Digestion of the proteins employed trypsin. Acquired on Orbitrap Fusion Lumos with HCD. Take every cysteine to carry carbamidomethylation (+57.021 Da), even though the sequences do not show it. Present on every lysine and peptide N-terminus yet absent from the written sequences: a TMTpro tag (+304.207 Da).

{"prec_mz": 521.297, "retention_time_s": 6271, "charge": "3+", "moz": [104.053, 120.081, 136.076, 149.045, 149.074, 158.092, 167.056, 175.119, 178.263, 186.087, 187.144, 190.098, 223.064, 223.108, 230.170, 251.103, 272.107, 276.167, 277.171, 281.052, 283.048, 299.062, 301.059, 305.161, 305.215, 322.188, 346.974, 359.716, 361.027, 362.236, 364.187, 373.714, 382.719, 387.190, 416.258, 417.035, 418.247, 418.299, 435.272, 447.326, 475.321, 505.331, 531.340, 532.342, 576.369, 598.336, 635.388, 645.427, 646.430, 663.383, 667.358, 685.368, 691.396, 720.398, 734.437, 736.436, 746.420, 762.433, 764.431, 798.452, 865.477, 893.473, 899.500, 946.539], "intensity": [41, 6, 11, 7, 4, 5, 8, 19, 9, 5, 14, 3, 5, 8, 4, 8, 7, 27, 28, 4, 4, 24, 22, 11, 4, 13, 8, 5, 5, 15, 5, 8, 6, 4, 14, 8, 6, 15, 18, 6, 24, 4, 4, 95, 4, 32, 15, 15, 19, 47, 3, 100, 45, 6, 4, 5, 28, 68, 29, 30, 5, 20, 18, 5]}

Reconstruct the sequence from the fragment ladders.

The 3+ precursor at m/z 521.297 corresponds to a neutral mass of 1560.869 Da.

y series, C-terminal residue first, counted from water plus a proton (19.018):
y1 175.119: +156.101 = R
y2 322.188: +147.069 = F
y3 435.272: +113.084 = L/I
y4 598.336: +163.064 = Y
y5 685.368: +87.032 = S
y6 798.452: +113.084 = L/I
y7 899.500: +101.048 = T
Subtracting the last y ion from MH+: 662.38 = residues left unassigned

b ladder, read from the N-terminal end, beginning with a proton (1.007):
b1 362.236: +361.229 = G with the terminal +304.21
b2 475.321: +113.085 = L/I
b3 532.342: +57.021 = G
b4 663.383: +131.041 = M
b5 764.431: +101.048 = T

The assignment is GLGMTLSYLFR, and calculation gives its mass as 1560.866 Da. Caveat: nothing in these steps tells L from I.

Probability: 99%
Peak identities: y5 (685.368) | b3 (532.342) | b4 (663.383) | imm(M) (104.053) | y4 (598.336) | y6 (798.452) | b5 (764.431) | b5-18 (746.420) | b2 (475.321) | y1 (175.119) | y7 (899.500) | y3 (435.272) | a4 (635.388) | b1 (362.236) | y2 (322.188) | y2-17 (305.161) | imm(Y) (136.076) | int SY-28 (223.108) | int SY (251.103) | a2 (447.326) | y3-17 (418.247) | imm(F) (120.081) | b7-18 (946.539) | int LSY (364.187) | y1-17 (158.092) | a5 (736.436) | intact tag (305.215) | y5-18 (667.358)